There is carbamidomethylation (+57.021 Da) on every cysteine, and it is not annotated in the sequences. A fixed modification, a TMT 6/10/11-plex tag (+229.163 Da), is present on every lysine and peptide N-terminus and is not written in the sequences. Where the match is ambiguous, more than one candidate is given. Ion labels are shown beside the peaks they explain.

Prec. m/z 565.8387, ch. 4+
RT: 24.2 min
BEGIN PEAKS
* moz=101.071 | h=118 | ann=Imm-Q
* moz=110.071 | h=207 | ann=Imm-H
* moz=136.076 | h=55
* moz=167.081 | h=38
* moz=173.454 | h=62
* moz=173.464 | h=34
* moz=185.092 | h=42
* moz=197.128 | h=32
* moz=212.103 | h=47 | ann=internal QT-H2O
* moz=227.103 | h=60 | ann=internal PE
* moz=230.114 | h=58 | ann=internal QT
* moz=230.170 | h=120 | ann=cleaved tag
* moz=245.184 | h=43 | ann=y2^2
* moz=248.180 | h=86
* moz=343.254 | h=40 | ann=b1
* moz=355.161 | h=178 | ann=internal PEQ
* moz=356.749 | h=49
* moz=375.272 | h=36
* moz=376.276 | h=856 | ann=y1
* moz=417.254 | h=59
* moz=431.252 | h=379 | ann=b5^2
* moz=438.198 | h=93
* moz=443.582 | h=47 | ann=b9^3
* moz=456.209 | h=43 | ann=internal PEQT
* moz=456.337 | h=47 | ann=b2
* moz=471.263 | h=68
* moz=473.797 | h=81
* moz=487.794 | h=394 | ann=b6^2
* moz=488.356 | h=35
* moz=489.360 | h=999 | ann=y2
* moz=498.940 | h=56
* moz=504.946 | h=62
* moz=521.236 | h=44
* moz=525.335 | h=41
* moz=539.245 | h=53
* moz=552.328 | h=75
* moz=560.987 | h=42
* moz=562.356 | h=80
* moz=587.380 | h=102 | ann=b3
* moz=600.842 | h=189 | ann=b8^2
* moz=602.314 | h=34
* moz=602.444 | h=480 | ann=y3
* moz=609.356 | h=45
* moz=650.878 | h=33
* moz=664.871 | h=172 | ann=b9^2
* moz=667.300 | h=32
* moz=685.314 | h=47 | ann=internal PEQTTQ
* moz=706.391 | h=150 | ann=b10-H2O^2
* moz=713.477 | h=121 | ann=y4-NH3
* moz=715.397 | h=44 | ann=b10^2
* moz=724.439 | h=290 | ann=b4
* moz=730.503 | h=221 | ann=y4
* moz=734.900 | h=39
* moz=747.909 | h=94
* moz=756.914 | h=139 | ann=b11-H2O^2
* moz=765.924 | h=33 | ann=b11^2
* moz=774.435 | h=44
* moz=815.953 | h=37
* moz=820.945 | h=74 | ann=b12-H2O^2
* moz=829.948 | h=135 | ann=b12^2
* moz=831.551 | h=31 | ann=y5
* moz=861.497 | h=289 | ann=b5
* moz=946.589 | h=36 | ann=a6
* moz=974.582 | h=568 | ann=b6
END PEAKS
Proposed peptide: ILMHHIPEQTTQLLK
Posterior probability: 99%
Could also be: nothing close
Chemical formula: C97[13C]8H176N24[15N]2O26S
Theoretical neutral mass: 2259.3179 Da
Bond coverage: 13 of 14
Protein match: Vacuolar protein sorting-associated protein 11 homolog (VPS11, Q9H270)
Taxon: Homo sapiens

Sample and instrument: organism=Homo sapiens. Sample details: material: sperm from semen; clinical group: normal. Proteins were digested with trypsin. Instrument used: Orbitrap Fusion. Fragmentation used: HCD.